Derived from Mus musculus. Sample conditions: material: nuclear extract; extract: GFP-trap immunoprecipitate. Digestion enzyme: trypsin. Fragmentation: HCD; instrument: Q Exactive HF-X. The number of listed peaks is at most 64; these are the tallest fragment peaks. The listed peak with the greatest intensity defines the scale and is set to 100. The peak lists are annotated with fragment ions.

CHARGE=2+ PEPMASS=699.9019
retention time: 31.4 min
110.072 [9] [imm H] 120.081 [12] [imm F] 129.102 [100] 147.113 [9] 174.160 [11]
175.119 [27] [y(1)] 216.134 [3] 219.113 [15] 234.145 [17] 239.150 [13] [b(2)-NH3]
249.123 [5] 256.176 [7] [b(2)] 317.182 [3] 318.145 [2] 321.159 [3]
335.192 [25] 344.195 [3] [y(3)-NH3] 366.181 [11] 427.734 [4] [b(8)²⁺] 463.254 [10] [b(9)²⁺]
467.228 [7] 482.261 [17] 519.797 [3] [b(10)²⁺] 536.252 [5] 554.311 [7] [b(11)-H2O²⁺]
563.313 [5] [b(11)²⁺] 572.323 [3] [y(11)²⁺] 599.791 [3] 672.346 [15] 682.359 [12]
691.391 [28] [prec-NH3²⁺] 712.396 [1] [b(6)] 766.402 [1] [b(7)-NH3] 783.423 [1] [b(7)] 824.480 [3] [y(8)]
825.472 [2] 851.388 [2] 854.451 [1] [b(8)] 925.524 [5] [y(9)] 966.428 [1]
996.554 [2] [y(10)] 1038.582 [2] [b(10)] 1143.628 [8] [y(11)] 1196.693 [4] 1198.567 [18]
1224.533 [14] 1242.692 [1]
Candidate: VRFATHAAALSVR
Confidence in the match: 0.99
PTMs: none
Error: +0.1 ppm
Intensity explained: 34%
Source protein: Splicing factor, proline- and glutamine-rich (Sfpq, Q8VIJ6)
Protein positions: 356-368
Precursor neutral mass: 1397.789 Da
Order not fixed by the main ion series: V1-R2